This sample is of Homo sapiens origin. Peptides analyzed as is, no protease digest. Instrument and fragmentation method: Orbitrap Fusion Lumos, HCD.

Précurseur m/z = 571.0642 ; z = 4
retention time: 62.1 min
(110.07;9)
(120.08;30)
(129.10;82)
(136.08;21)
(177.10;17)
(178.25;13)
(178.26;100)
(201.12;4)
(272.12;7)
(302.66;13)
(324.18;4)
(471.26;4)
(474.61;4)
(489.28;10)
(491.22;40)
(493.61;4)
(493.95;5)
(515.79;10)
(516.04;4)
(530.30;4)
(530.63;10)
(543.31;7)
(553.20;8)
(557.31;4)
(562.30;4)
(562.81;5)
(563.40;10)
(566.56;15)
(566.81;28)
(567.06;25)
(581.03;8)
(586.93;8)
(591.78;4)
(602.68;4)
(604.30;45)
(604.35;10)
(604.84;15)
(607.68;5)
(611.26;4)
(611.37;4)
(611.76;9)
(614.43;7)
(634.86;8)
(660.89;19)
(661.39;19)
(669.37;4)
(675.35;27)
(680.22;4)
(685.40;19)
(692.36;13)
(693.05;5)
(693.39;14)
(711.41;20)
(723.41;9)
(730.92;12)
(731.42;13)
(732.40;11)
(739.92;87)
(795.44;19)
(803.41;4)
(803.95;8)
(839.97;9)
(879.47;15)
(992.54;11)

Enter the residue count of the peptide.
22 residues long.

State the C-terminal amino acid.
It is serine (S).

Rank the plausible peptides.
GFKGVDAQGTLSKIFKLGGRDS
Match probability: 99%

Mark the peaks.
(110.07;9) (none)
(120.08;30) (imm. F)
(129.10;82) (none)
(136.08;21) (none)
(177.10;17) (a2)
(178.25;13) (none)
(178.26;100) (none)
(201.12;4) (int LS)
(272.12;7) (int GVD)
(302.66;13) (b6(2+))
(324.18;4) (none)
(471.26;4) (none)
(474.61;4) (y13(3+))
(489.28;10) (b5)
(491.22;40) (y5)
(493.61;4) (y14(3+))
(493.95;5) (y14(3+) isotope)
(515.79;10) (none)
(516.04;4) (none)
(530.30;4) (none)
(530.63;10) (none)
(543.31;7) (none)
(553.20;8) (none)
(557.31;4) (none)
(562.30;4) (none)
(562.81;5) (none)
(563.40;10) (none)
(566.56;15) (precursor-H2O(4+))
(566.81;28) (precursor-NH3(4+))
(567.06;25) (precursor-NH3(4+) isotope)
(581.03;8) (none)
(586.93;8) (none)
(591.78;4) (none)
(602.68;4) (none)
(604.30;45) (b6)
(604.35;10) (y11(2+))
(604.84;15) (none)
(607.68;5) (none)
(611.26;4) (none)
(611.37;4) (none)
(611.76;9) (none)
(614.43;7) (none)
(634.86;8) (none)
(660.89;19) (y12(2+))
(661.39;19) (y12(2+) isotope)
(669.37;4) (none)
(675.35;27) (b7)
(680.22;4) (none)
(685.40;19) (none)
(692.36;13) (none)
(693.05;5) (y20(3+))
(693.39;14) (b14-NH3(2+))
(711.41;20) (y13(2+))
(723.41;9) (none)
(730.92;12) (y14-H2O(2+))
(731.42;13) (y14-NH3(2+))
(732.40;11) (y7)
(739.92;87) (y14(2+))
(795.44;19) (y15-NH3(2+))
(803.41;4) (b8)
(803.95;8) (y15(2+))
(839.97;9) (none)
(879.47;15) (y8)
(992.54;11) (y9)

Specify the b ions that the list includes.
b5, b6, b7 and b8.

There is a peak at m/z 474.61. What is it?
The ion observed at m/z 474.61 is y13(3+). It represents the last 13 residues (TLSKIFKLGGRDS), charge 3+.